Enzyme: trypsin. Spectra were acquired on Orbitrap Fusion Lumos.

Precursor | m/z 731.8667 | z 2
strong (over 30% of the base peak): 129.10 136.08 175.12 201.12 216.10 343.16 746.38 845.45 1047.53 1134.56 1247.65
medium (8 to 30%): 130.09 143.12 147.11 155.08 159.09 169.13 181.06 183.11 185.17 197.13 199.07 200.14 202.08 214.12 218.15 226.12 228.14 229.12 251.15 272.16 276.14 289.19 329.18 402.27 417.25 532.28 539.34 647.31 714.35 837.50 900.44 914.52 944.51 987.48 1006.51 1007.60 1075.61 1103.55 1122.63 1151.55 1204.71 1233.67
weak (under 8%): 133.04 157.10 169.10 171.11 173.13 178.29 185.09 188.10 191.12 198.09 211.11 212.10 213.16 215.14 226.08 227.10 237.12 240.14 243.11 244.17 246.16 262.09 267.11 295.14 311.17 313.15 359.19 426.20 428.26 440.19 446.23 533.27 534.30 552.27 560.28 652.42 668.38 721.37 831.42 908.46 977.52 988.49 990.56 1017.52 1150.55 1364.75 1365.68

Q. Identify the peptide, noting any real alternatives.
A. SQLSCVVVDDIER (0.99)

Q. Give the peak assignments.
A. y1+ = 175.12, y3+ = 417.25, y4+ = 532.28, y5+ = 647.31, y6+ = 746.38, y7+ = 845.45, y8+ = 944.51, y9+ = 1047.53, y10+ = 1134.56, y11+ = 1247.65, b2+ = 216.10, b3+ = 329.18, b2-H2O+ = 198.09, b2-NH3+ = 199.07, b3-H2O+ = 311.17, a2+ = 188.10

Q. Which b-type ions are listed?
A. b2 and b3.

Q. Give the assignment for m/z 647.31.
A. That peak, m/z 647.31, is y5+: the last 5 residues (DDIER), charge 1+.

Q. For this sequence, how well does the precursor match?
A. Calculated m/z 731.8639 implies an error of +3.8 ppm.